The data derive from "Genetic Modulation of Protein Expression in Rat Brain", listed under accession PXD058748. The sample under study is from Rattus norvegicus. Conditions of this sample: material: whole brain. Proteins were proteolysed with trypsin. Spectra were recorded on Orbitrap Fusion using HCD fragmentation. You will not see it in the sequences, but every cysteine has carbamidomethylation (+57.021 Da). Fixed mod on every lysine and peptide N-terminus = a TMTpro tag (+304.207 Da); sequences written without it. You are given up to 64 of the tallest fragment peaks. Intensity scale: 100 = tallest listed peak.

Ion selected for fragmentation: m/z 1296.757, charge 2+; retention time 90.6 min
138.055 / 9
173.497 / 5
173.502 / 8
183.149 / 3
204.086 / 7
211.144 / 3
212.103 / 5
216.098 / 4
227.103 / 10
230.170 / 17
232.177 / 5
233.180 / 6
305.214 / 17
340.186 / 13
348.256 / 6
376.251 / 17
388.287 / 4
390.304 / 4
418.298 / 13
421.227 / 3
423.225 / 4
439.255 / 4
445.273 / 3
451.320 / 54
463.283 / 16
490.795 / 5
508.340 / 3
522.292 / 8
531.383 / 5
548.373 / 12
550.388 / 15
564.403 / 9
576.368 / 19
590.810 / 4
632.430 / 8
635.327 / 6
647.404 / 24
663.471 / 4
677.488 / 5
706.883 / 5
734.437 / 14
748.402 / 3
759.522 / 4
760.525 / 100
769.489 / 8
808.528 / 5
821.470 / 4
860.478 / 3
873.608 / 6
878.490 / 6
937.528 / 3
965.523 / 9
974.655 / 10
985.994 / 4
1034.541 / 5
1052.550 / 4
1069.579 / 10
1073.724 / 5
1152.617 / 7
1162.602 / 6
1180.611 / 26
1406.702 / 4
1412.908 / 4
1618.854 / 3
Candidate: ASLASSGSSQPELVTIPLVK
Posterior probability: 0.99
PTMs: only the fixed ones | Calculated monoisotopic mass: 2591.5031 Da | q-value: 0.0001 | Precursor neutral mass: 2591.499 Da | Residues the ladder does not order: P11-E12
Fragment matches:
138.055 / 9 [?]
173.497 / 5 [?]
173.502 / 8 [?]
183.149 / 3 [int(IP-CO)]
204.086 / 7 [?]
211.144 / 3 [int(IP)]
212.103 / 5 [?]
216.098 / 4 [int(SQ)]
227.103 / 10 [int(PE)]
230.170 / 17 [?]
232.177 / 5 [?]
233.180 / 6 [?]
305.214 / 17 [intact tag]
340.186 / 13 [int(PEL)]
348.256 / 6 [a_1]
376.251 / 17 [b_1]
388.287 / 4 [?]
390.304 / 4 [?]
418.298 / 13 [?]
421.227 / 3 [?]
423.225 / 4 [?]
439.255 / 4 [int(PELV)]
445.273 / 3 [b_2-H2O]
451.320 / 54 [y_1]
463.283 / 16 [b_2]
490.795 / 5 [?]
508.340 / 3 [?]
522.292 / 8 [?]
531.383 / 5 [?]
548.373 / 12 [a_3]
550.388 / 15 [y_2]
564.403 / 9 [?]
576.368 / 19 [b_3]
590.810 / 4 [?]
632.430 / 8 [?]
635.327 / 6 [?]
647.404 / 24 [b_4]
663.471 / 4 [y_3]
677.488 / 5 [?]
706.883 / 5 [?]
734.437 / 14 [b_5]
748.402 / 3 [?]
759.522 / 4 [?]
760.525 / 100 [y_4]
769.489 / 8 [?]
808.528 / 5 [?]
821.470 / 4 [b_6]
860.478 / 3 [b_7-H2O]
873.608 / 6 [y_5]
878.490 / 6 [b_7]
937.528 / 3 [a_8]
965.523 / 9 [b_8]
974.655 / 10 [y_6]
985.994 / 4 [?]
1034.541 / 5 [b_9-H2O]
1052.550 / 4 [b_9]
1069.579 / 10 [?]
1073.724 / 5 [y_7]
1152.617 / 7 [a_10]
1162.602 / 6 [b_10-H2O]
1180.611 / 26 [b_10]
1406.702 / 4 [b_12]
1412.908 / 4 [y_10]
1618.854 / 3 [b_14]